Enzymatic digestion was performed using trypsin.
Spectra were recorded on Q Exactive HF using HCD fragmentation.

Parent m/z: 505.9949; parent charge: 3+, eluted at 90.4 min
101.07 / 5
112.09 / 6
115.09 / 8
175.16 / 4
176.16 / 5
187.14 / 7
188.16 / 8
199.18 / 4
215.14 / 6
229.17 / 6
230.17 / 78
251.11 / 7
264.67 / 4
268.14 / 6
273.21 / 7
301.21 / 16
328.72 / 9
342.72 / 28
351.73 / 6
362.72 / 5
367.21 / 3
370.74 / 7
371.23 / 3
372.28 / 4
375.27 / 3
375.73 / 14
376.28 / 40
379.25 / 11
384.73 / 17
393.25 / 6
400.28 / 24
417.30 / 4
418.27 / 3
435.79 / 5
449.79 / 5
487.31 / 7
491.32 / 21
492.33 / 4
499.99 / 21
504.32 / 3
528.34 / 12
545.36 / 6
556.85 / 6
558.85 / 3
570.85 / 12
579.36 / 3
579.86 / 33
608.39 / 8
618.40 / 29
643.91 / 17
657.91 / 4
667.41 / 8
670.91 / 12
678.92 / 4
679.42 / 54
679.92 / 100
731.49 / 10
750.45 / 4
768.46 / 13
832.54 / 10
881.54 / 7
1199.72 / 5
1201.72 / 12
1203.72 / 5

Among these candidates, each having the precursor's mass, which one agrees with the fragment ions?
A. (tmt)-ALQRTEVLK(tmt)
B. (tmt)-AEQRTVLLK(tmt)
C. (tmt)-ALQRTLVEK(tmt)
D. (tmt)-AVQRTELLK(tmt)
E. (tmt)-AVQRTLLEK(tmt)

Answer: E

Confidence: 99%
Ion assignments:
- 230.17: cleaved tag
- 376.28: y(1)
- 618.40: y(3)
- 342.72: b(4)++
- 400.28: b(2)
- 499.99: precursor-H2O+++
- 384.73: b(5)-NH3++
- 301.21: b(1)
- 768.46: b(5)-NH3
- 528.34: b(3)
- 570.85: b(8)++
- 731.49: y(4)
- 832.54: y(5)
- 667.41: b(4)-NH3
- 608.39: y(8)++
- 273.21: a(1)
- 487.31: y(2)-H2O
- 881.54: b(6)-NH3
- 112.09: Imm-R-NH3
- 393.25: b(5)++
- 449.79: b(6)++
- 101.07: Imm-Q
- 372.28: a(2)
- 558.85: y(7)++